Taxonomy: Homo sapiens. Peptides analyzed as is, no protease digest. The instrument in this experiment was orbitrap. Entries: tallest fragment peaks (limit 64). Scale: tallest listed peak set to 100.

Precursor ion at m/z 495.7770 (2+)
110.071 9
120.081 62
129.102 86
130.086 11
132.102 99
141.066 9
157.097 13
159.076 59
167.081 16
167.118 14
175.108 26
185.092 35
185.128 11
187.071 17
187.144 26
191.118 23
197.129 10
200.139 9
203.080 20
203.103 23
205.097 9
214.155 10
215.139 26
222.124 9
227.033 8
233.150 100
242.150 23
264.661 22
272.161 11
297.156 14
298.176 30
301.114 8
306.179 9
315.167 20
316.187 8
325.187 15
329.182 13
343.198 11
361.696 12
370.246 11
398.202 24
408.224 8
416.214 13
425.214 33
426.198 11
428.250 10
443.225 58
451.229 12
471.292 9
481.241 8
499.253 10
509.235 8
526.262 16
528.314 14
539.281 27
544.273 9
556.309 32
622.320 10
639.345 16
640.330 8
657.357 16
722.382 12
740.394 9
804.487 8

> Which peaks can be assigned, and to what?
y1 (132.102) | y2 (233.150) | y7 (804.487) | b2 (187.071) | b3 (315.167) | b4 (443.225) | b5 (556.309) | b6 (657.357) | b6(2+) (329.182) | y2-18 (215.139) | y3-18 (316.187) | b3-18 (297.156) | b4-18 (425.214) | b4-17 (426.198) | b5-17 (539.281) | b6-18 (639.345) | b6-17 (640.330) | b7-18 (740.394) | a2 (159.076) | a5 (528.314) | internal-TT-28 (175.108) | internal-TT-18 (185.092) | internal-AK (200.139) | internal-TT (203.103) | internal-QL-28 (214.155) | internal-QL (242.150) | internal-QLT-18 (325.187) | internal-QLT (343.198) | internal-KQL (370.246) | internal-KQLT (471.292)

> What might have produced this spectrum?
DAKQLTTTI (confident)

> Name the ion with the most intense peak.
m/z 233.150: y2, the last 2 residues (TI), charge 1+.

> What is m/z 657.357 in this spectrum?
The ion b6 gives the peak at m/z 657.357; it corresponds to the first 6 residues (DAKQLT), charge 1+.

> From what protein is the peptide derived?
Enhancer of filamentation 1 (NEDD9, Q14511), residues 541 to 549.

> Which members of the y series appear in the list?
y1, y2 and y7.